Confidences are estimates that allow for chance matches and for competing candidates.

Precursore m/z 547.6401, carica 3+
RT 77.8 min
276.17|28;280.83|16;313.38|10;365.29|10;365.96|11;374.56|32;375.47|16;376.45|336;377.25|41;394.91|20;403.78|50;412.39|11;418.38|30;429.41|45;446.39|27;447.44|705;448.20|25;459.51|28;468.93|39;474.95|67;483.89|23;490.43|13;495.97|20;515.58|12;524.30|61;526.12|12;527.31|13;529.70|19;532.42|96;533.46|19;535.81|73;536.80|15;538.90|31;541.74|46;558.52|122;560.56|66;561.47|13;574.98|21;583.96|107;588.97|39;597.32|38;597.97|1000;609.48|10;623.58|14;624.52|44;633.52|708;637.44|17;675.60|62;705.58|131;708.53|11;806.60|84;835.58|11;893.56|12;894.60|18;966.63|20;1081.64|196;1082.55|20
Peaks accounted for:
376.45 → y1
418.38 → y5++
429.41 → y2-H2O
447.44 → y2
459.51 → b3
468.93 → y6++
474.95 → b7-H2O++
483.89 → b7++
532.42 → b8-H2O++
558.52 → b4
560.56 → y3
561.47 → y3 13C
588.97 → b9-H2O++
597.97 → b9++
624.52 → b10-H2O++
633.52 → b10++
675.60 → y4
705.58 → b5
806.60 → b6
835.58 → y5
966.63 → b7
1081.64 → b8
1082.55 → b8 13C
Candidate peptides:
1) (+229.16)-GTAVFTC(+57.02)DIAK(+229.16): 0.99
Precursor mass error: -1.5 ppm
Backbone bonds with an ion: 8 of 10
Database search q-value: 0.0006
Neutral mass: 1639.898 Da

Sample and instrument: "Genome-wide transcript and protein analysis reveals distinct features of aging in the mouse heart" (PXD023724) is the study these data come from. Species of origin: Mus musculus. The sample: strain: Diversity Outbred; material: heart; mixed in run: 10 mice of ages 6, 12 and 18 months, both sexes. Digestion protease: trypsin. MS/MS on Orbitrap Fusion, fragmentation by CID. Fragment tolerance: 0.5 m/z.